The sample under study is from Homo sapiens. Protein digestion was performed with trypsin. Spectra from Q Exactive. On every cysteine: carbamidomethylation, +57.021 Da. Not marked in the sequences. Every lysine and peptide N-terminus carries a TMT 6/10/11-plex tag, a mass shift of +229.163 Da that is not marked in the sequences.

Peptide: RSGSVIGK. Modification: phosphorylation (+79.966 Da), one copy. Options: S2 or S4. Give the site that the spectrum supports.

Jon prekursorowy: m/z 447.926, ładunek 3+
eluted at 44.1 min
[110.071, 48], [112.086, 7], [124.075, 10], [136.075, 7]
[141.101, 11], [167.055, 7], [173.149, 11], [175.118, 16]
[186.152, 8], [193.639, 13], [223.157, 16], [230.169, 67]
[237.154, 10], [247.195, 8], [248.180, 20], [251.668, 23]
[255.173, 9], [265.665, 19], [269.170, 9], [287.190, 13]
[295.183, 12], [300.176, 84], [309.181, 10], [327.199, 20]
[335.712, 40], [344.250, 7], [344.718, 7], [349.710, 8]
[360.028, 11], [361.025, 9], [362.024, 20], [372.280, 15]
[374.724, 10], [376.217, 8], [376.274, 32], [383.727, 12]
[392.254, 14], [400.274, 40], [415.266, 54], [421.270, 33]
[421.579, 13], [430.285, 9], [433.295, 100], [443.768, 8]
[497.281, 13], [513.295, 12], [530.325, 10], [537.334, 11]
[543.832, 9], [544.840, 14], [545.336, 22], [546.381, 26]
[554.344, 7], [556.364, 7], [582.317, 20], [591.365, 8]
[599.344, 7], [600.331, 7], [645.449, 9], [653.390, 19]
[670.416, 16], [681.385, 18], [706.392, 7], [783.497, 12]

RSGS[Phospho]VIGK, modified at S4. S4, not S2, is consistent with b2++ at 237.154, b3++ at 265.665 and b3+ at 530.325.

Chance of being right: 0.99
Ions assigned: 376.274 (y1+), 433.295 (y2+), 546.381 (y3+), 645.449 (y4+), 193.639 (b1++), 237.154 (b2++), 530.325 (b3+), 265.665 (b3++), 513.295 (b3-NH3+), 599.344 (b4-H3PO4+), 300.176 (b4-H3PO4++), 349.710 (b5-H3PO4++), 415.266 (parent-H3PO4+++), 112.086 (imm(R-NH3)), 230.169 (whole tag)